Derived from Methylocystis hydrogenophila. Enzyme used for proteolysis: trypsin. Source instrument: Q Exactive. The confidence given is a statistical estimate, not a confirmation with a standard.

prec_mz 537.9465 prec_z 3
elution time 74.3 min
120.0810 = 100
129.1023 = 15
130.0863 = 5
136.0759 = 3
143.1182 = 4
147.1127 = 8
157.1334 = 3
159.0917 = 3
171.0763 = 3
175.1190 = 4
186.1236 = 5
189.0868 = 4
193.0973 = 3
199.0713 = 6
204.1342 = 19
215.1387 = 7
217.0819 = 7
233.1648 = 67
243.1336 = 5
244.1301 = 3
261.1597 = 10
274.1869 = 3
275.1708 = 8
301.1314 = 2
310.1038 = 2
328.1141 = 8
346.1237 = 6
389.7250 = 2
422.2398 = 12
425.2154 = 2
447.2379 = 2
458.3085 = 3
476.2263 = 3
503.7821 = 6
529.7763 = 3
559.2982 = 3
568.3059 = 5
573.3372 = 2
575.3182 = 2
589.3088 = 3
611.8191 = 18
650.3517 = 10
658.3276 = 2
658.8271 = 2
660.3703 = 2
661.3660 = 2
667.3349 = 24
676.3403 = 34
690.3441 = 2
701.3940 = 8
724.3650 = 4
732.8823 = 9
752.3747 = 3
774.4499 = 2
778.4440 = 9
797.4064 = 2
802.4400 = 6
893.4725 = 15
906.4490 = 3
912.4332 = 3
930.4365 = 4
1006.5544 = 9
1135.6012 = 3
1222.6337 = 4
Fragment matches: 120.0810 imm(F), 233.1648 a(2), 676.3403 y(12)^2+, 667.3349 y(12)-H2O^2+, 204.1342 y(2), 611.8191 y(11)^2+, 893.4725 y(8), 129.1023 y(1)-H2O, 422.2398 y(4), 650.3517 y(6), 261.1597 b(2), 732.8823 y(13)^2+, 778.4440 y(7), 1006.5544 y(9), 275.1708 y(3), 328.1141 ESE-H2O internal, 147.1127 y(1), 217.0819 ES internal, 215.1387 IE-CO internal, 199.0713 ES-H2O internal, 346.1237 ESE internal, 503.7821 y(9)^2+, 130.0863 y(1)-NH3, 243.1336 IE internal, 568.3059 y(10)^2+, 186.1236 y(2)-H2O, 189.0868 ES-CO internal, 1222.6337 y(11), 724.3650 b(13)-H2O^2+, 559.2982 y(10)-H2O^2+, 1135.6012 y(10), 529.7763 b(9)-NH3^2+, 244.1301 DK internal, 447.2379 y(8)^2+, 389.7250 y(7)^2+
Peptide call: FIESELDKIDFAGK
Conf.: high, 99%
Chemical formula: C74H114N16O24
Theoretical neutral mass: 1610.8192 Da
Bond coverage: 12 of 13
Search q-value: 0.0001